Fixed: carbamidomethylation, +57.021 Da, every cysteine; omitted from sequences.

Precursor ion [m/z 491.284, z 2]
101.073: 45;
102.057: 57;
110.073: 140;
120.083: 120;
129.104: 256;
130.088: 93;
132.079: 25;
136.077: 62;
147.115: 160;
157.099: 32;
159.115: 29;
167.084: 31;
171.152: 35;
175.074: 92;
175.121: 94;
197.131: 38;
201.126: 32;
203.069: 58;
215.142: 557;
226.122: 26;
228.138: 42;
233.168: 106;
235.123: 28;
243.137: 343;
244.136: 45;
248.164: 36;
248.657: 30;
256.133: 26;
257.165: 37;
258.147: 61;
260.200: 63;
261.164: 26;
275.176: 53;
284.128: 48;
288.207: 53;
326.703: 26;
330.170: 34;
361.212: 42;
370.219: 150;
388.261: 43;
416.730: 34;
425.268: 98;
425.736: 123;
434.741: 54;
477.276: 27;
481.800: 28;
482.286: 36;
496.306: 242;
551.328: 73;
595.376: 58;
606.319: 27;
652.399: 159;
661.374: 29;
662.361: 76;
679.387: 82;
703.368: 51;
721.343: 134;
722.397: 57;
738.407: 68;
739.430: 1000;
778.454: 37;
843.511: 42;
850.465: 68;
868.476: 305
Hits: {"IESGVAHIR": "99%"}
Mods: none
Share of listed intensity explained: 64%
Bond coverage: 8 of 8
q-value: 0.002
Protein: Small ribosomal subunit protein uS11 (rpsK, A0A2R7ZU41)
Location: 16-24
Peptide ends: one end was not made by the enzyme
Identified fragments:
102.057  E immonium
110.073  H immonium
129.104  GV-CO internal
157.099  GV internal
175.121  y1
215.142  a2
228.138  GVA internal
243.137  b2
248.657  y4++
288.207  y2
326.703  y6++
330.170  b3
361.212  y7-H2O++
370.219  y7++
425.268  y3
425.736  y8-H2O++
434.741  y8++
496.306  y4
595.376  y5
652.399  y6
739.430  y7
850.465  y8-H2O
868.476  y8

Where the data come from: The peptides come from proteins digested with trypsin. Instrument: Q Exactive HF-X; fragmentation: HCD.